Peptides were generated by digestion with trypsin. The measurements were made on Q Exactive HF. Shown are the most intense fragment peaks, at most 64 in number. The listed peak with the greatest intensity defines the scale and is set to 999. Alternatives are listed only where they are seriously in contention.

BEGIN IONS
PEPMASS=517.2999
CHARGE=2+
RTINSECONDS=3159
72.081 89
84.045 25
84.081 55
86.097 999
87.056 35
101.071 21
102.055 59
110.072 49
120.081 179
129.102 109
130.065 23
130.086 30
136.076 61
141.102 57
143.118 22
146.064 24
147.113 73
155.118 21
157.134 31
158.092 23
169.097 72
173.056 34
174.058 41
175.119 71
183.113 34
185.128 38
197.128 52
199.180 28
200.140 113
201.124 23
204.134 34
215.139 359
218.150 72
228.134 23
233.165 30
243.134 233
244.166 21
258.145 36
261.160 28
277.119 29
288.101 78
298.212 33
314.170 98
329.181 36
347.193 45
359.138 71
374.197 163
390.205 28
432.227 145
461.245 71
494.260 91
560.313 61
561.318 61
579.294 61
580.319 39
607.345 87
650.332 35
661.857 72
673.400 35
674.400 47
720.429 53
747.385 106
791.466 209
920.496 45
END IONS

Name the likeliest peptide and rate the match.
1. LEALLFEAK, very strong

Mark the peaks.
{"84.05": "imm E-18", "84.08": "imm K-17", "86.10": "imm L/I", "102.06": "imm E", "120.08": "imm F", "129.10": "y1-18", "130.09": "y1-17", "147.11": "y1", "157.13": "int(AL-28)", "185.13": "int(AL)", "200.14": "y2-18", "201.12": "y2-17", "215.14": "a2", "218.15": "y2", "233.17": "int(LF-28)", "243.13": "b2", "261.16": "int(LF)", "277.12": "int(FE)", "298.21": "int(ALL)", "314.17": "b3", "329.18": "y3-18", "347.19": "y3", "390.21": "int(LFE)", "494.26": "y4", "607.35": "y5", "720.43": "y6", "791.47": "y7"}

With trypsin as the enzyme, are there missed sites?
Zero missed sites.

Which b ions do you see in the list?
b2 and b3.

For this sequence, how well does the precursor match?
The error is -0.3 ppm relative to the theoretical m/z of 517.3001.

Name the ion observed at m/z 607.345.
m/z 607.345 is identified as y5, representing the last 5 residues (LFEAK), charge 1+.